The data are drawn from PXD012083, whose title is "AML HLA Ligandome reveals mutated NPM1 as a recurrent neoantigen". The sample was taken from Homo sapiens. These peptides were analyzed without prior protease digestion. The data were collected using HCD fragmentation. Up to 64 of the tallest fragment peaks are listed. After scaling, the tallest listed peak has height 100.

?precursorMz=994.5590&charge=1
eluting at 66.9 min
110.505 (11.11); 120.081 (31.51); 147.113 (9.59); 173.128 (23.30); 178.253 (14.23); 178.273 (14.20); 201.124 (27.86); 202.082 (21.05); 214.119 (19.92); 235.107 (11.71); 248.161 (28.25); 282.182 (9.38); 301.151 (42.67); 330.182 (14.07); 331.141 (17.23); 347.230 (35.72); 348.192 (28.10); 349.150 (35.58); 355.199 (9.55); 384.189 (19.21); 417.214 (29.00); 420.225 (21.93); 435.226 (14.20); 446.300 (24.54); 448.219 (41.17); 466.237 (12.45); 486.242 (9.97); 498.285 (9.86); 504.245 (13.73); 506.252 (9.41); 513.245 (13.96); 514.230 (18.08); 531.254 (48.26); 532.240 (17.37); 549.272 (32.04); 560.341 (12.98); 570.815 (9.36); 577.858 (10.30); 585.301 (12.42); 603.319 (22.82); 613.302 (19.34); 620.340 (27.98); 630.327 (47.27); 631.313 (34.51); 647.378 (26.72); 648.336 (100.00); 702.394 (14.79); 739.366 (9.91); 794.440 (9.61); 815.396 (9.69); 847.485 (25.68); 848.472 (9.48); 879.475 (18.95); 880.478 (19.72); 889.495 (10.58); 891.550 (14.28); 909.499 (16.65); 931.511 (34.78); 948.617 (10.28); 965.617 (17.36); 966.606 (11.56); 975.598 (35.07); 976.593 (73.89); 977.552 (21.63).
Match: SLFSNVVTK
ID confidence: confident
PTMs: none
Formula: C45H75N11O14
Calculated monoisotopic mass: 993.5495 Da
Precursor error: +2.2 ppm
Intensity explained: 56%
Species: Homo sapiens
Observed mass: 993.552 Da
Annotated peaks: 147.113 y1; 248.161 y2; 347.230 y3; 446.300 y4; 560.341 y5; 647.378 y6; 794.440 y7; 201.124 b2; 348.192 b3; 435.226 b4; 549.272 b5; 648.336 b6; 417.214 b4-H2O; 531.254 b5-H2O; 532.240 b5-NH3; 630.327 b6-H2O; 631.313 b6-NH3; 173.128 a2; 620.340 a6; 202.082 int. SN; 214.119 int. NV; 235.107 int. FS; 301.151 int. SNV; 331.141 int. FSN-H2O; 349.150 int. FSN; 448.219 int. FSNV; 120.081 imm(F)